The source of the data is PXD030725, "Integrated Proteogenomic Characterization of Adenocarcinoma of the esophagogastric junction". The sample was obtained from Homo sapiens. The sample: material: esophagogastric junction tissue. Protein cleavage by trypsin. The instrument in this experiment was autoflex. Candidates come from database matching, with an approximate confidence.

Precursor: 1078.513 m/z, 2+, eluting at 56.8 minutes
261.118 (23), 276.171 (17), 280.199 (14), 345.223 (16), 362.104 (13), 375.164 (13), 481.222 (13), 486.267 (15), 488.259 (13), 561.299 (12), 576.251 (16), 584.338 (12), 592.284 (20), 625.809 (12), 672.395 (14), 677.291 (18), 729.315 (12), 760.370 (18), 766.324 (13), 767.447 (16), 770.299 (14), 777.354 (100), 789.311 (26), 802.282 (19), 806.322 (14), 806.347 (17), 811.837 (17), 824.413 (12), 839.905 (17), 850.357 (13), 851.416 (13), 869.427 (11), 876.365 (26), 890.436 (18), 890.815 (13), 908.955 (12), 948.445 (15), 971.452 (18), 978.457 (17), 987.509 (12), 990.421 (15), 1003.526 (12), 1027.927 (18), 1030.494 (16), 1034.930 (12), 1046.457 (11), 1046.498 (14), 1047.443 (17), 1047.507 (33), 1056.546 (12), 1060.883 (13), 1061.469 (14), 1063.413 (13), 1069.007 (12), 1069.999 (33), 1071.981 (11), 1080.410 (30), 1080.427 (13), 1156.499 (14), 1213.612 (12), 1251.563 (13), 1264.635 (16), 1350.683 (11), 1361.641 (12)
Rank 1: M[Oxidation]LNSNTESPYLIWNNSTR, probability 0.99
Mods: oxidation on M1
Chemical formula: C92H142N26O32S
Calculated mass: 2155.0004 Da
Explained intensity: 30%
Bond coverage: 10 of 17
From protein: DnaJ homolog subfamily C member 13 (DNAJC13, O75165)
Residues: 1632-1649
Measured neutral mass: 2155.011 Da
Order not fixed by the main ion series: M1-L2, S4-N5, S8-P9, W13-S16, T17-R18
Assignments: 276.171: y(2); 375.164: b(3); 576.251: b(5); 677.291: b(6); 777.354: y(6); 789.311: b(7)-NH3; 806.347: b(7); 890.436: y(7); 948.445: y(16)++; 990.421: b(9); 1003.526: y(8); 1069.999: prec-NH3++; 1350.683: y(11); 1361.641: b(12)-H2O